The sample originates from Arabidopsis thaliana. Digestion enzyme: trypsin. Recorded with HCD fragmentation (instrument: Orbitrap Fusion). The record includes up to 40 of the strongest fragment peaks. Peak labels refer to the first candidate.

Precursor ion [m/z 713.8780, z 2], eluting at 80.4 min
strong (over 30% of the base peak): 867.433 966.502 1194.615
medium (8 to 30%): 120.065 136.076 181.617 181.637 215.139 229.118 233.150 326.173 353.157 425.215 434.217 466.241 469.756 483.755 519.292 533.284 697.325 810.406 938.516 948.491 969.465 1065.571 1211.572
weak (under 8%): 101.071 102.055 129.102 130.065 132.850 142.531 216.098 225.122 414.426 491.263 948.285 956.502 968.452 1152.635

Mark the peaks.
[(120.065, "y1 +T"), (233.150, "y2 +L"), (216.098, "b3 +TGG"), (353.157, "b4 +H"), (466.241, "b5 +L"), (697.325, "b8 +GSS"), (810.406, "b9 +L"), (867.433, "b10 +G"), (434.217, "b10++"), (966.502, "b11 +V"), (483.755, "b11++"), (1065.571, "b12 +V"), (533.284, "b12++"), (1194.615, "b13 +E"), (102.055, "y1-H2O"), (215.139, "y2-H2O"), (425.215, "b10-H2O++"), (948.491, "b11-H2O"), (229.118, "int VE")]

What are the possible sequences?
#1 TGGHLGSSLGVVELT	very strong, 99%

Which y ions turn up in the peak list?
y1 and y2.

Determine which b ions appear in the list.
b3, b4, b5, b8, b9, b10, b11, b12 and b13.